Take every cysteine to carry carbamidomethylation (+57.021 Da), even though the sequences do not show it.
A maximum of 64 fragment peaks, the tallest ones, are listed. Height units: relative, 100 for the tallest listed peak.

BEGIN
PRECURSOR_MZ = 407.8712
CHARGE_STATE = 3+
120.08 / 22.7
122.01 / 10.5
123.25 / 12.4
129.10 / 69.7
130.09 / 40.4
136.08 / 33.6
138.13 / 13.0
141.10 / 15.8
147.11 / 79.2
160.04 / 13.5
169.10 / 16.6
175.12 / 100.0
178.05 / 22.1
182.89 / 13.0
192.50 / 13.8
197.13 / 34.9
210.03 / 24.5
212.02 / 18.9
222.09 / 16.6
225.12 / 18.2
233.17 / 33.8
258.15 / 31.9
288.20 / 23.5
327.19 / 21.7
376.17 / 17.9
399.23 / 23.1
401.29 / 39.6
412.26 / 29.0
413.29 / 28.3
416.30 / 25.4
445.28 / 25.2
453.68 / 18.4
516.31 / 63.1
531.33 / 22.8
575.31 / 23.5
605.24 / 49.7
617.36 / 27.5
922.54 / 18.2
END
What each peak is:
m/z 175.12: y1+ +R
m/z 288.20: y2+ +I
m/z 401.29: y3+ +L
m/z 516.31: y4+ +D
m/z 617.36: y5+ +T
m/z 376.17: b3+ +THH
m/z 605.24: b5+ +ND
Plausible peptides:
1. THHNDTDLIR (99%)
Elemental formula: C50H80N18O18
Theoretical neutral mass: 1220.5898 Da
Bonds covered: 6 of 9
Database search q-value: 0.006

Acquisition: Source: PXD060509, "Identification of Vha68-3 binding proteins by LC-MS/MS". Species: Drosophila melanogaster. HA-tag immunoprecipitation from transfected S2 cells; SDS-PAGE, in-gel trypsin digestion, StageTip desalting; Easy-nLC 1200 C18 nanoLC, Orbitrap Fusion Lumos DDA with HCD; label-free quantification. Conditions of this sample: strain: S2 cell line; material: cells; extract: anti-HA immunoprecipitate, in-gel digest. Digested with trypsin. The instrument was Orbitrap Fusion Lumos. Processing: isotope clusters collapsed and converted to charge 1; other peaks left as measured.